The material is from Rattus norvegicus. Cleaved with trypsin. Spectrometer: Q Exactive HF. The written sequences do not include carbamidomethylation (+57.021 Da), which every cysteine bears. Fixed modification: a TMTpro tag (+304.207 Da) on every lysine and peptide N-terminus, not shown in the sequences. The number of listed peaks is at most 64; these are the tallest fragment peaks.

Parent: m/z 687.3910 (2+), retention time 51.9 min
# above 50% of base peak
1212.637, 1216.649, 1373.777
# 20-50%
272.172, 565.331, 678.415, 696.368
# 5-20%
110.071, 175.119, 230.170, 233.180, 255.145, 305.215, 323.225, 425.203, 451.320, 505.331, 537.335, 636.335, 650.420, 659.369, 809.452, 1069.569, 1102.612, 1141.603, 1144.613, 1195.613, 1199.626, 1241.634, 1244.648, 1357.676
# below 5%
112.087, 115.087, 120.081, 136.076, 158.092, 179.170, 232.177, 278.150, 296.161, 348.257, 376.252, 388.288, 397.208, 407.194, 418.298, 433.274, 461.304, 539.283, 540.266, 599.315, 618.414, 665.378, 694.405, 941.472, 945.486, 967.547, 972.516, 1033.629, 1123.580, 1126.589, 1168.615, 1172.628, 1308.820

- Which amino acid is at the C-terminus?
  That is arginine (R).

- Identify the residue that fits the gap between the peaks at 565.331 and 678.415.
  A gap of 113.084 fits leucine or isoleucine (L/I), residue mass 113.084.

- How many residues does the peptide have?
  Its length is 9 residues.

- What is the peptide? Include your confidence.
  - PYLPPTEPR [0.99]

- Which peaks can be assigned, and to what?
  * 1373.777 = prec
* 272.172 = y2
* 678.415 = b3
* 696.368 = y6
* 565.331 = b2
* 305.215 = tag ion
* 650.420 = a3
* 175.119 = y1
* 425.203 = int(PPTE)
* 255.145 = y2-NH3
* 537.335 = a2
* 809.452 = y7
* 1102.612 = b7
* 972.516 = y8
* 599.315 = y5
* 158.092 = y1-NH3
* 112.087 = R-NH3 immonium
* 136.076 = Y immonium
* 296.161 = int(PPT)
* 278.150 = int(PPT-H2O)